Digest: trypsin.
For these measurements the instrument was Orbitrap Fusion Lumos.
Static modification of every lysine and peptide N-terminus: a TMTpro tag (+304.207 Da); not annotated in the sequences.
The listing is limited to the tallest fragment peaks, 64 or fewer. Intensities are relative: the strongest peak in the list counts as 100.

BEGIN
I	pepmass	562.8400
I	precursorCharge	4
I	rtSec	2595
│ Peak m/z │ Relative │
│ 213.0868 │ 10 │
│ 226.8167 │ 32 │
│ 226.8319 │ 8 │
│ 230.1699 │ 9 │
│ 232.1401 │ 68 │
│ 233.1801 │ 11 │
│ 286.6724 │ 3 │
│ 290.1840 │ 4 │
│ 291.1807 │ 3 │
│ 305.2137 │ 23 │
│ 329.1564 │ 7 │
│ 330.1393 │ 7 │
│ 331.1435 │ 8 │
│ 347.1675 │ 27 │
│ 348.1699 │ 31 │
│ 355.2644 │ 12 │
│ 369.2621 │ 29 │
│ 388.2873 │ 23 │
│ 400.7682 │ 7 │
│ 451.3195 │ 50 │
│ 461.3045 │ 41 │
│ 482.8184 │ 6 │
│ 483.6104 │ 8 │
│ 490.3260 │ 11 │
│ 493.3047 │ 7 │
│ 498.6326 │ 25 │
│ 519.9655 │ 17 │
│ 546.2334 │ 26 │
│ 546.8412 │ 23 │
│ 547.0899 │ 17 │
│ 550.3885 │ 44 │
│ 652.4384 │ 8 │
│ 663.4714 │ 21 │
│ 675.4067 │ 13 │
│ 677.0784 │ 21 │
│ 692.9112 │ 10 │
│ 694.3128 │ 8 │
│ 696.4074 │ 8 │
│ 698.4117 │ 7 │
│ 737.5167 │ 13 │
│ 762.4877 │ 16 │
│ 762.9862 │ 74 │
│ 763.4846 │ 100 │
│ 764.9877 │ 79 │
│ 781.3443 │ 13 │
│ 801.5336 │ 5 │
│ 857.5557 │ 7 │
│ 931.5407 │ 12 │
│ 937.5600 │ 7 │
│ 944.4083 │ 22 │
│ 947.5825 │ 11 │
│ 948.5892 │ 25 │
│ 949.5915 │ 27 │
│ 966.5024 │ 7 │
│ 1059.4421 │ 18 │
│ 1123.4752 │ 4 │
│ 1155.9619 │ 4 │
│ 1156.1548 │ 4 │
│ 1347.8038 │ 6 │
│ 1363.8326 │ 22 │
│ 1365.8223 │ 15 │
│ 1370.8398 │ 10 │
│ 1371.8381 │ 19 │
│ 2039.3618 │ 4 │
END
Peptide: KLEM[Oxidation]HQGHLVK
Match probability: 99%
Modified residues: oxidation on M4
Chemical formula: C82[13C]21H173N21[15N]6O25S
Precursor mass error: -1.5 ppm
Explained intensity: 22%
Bonds covered: 8 of 10
Fragment ions: 451.3195 y1, 550.3885 y2, 369.2621 b1^2, 546.8412 precursor-CH4SO^4, 305.2137 tag ion, 663.4714 y3, 547.0899 precursor-CH4SO^4 isotope, 737.5167 b1, 490.3260 b3^2, 483.6104 b7^3, 696.4074 b6^2, 400.7682 y4^2, 493.3047 y6^2, 857.5557 y5